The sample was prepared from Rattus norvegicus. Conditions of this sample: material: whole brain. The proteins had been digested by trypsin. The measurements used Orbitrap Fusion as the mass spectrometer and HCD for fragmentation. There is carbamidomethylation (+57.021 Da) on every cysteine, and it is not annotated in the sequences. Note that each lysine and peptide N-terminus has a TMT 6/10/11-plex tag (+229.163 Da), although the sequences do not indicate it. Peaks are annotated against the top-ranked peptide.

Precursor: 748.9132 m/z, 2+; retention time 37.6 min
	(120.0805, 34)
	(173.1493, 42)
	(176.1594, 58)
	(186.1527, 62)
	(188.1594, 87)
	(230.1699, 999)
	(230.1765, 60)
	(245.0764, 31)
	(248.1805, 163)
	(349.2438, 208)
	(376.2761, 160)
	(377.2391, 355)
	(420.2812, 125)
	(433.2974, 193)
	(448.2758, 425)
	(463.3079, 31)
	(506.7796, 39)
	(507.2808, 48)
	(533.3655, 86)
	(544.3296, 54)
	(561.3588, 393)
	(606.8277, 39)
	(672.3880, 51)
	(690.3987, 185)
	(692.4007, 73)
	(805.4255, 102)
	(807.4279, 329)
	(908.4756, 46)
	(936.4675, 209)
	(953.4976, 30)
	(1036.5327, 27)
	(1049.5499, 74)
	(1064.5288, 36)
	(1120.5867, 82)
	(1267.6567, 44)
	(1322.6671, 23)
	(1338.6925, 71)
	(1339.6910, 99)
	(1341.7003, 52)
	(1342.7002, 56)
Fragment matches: imm F = 120.0805; whole tag = 230.1699; int DE = 245.0764; a(1) = 349.2438; y(1) = 376.2761; b(1) = 377.2391; a(2) = 420.2812; y(2) = 433.2974; b(2) = 448.2758; a(3) = 533.3655; y(3)-NH3 = 544.3296; b(3) = 561.3588; y(4)-H2O = 672.3880; y(4) = 690.3987; b(4) = 692.4007; y(5) = 805.4255; b(5) = 807.4279; a(6) = 908.4756; b(6) = 936.4675; a(7) = 1036.5327; y(7) = 1049.5499; b(7) = 1064.5288; y(8) = 1120.5867
Ranking: {"FALMDEQGK": 0.99}
PTMs: only the fixed ones | Chemical formula: C61[13C]8H111N13[15N]2O19S | Precursor error: +0.5 ppm | Explained intensity: 81% | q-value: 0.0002 | Neutral mass: 1495.812 Da | Order taken from the database: none